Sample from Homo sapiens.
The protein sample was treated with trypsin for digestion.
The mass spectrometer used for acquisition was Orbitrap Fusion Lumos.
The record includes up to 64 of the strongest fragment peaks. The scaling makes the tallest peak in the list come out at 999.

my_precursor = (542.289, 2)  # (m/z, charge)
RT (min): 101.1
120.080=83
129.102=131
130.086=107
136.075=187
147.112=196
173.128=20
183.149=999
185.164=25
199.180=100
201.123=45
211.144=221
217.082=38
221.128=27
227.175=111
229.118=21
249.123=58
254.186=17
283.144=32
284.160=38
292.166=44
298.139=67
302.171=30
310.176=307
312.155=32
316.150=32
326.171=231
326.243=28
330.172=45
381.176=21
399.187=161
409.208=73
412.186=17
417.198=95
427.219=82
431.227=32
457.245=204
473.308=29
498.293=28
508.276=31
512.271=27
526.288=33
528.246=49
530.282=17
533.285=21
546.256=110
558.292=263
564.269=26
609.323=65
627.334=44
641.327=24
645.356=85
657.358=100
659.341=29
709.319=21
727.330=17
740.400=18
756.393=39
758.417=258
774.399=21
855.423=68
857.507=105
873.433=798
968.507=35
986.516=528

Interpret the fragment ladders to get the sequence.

Charge 2+ and m/z 542.289 put the neutral mass of the precursor at 1082.563 Da.

y ladder, read from the C-terminal end, beginning with water plus a proton (19.018):
y1 147.112: +128.094 = K
y2 310.176: +163.064 = Y
y3 457.245: +147.069 = F
y4 558.292: +101.047 = T
y5 657.358: +99.066 = V
y7 873.433: +216.075 = a gap that may be D + T, or E + S (this step gives no order)
y8 986.516: +113.083 = L/I
End of the y ladder to MH+: 97.05 = P

Here is the b series, read from the N-terminus and starting from a proton (1.007):
b2 211.144: +210.137 = a gap that may be L/I + P (this step gives no order)
b3 326.171: +115.027 = D
b4 427.219: +101.048 = T
b5 526.288: +99.069 = V
b6 627.334: +101.046 = T
b7 774.399: +147.065 = F
Remainder from the last b ion to MH+ minus water: 291.16 = a gap that may be K + Y (this step gives no order)

The matching peptide is PLDTVTFYK; 1082.565 Da is its calculated mass. Telling L from I takes more than these masses.

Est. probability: 99%
Fragment ions: y1 147.112, y2 310.176, y3 457.245, y4 558.292, y5 657.358, y7 873.433, y8 986.516, b2 211.144, b3 326.171, b4 427.219, b5 526.288, b6 627.334, b7 774.399, y1-H2O 129.102, y1-NH3 130.086, y2-H2O 292.166, y6-H2O 740.400, y7-H2O 855.423, y8-H2O 968.507, b4-H2O 409.208, b5-H2O 508.276, b6-H2O 609.323, b7-H2O 756.393, a2 183.149, a5 498.293, p-H2O²⁺ 533.285, int(TV-CO) 173.128, int(TV) 201.123, int(DT) 217.082, int(TF-CO) 221.128, int(LD) 229.118, int(TF) 249.123, int(TVT-H2O) 284.160, int(DTV-H2O) 298.139, int(TVT) 302.171, int(DTV) 316.150, int(TFY) 412.186, int(DTVT) 417.198, immonium F 120.080, immonium Y 136.075